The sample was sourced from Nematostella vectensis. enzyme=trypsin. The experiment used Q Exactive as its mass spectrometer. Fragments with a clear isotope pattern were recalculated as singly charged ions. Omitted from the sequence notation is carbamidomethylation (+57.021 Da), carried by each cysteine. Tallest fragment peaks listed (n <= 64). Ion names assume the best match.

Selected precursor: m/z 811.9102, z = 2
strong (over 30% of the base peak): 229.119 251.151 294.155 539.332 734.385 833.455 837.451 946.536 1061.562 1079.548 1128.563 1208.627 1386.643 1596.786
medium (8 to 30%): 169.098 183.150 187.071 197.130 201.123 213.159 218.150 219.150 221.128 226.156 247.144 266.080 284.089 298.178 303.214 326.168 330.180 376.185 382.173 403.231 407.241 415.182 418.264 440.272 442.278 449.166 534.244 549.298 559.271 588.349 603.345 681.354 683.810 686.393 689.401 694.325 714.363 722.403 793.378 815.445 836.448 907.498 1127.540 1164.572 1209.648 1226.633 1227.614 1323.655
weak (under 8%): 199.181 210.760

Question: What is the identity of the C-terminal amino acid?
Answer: Lysine, i.e. K.

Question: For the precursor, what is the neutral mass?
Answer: Evaluating 2 × (m/z − 1.00728) gives 1621.806 Da.

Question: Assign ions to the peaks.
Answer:
y2 +AK 218.150
y4 +SL 418.264
y6 +NA 603.345
y7 +M 734.385
y8 +V 833.455
y9 +L 946.536
y10 +D 1061.562
y11 +F 1208.627
y12 +D 1323.655
b2 +AD 187.071
b4 +LD 415.182
y2-NH3 201.123
y8-H2O 815.445
int LDF 376.185

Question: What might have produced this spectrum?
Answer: ADLDFDLVMNASLAK (prob. 0.99)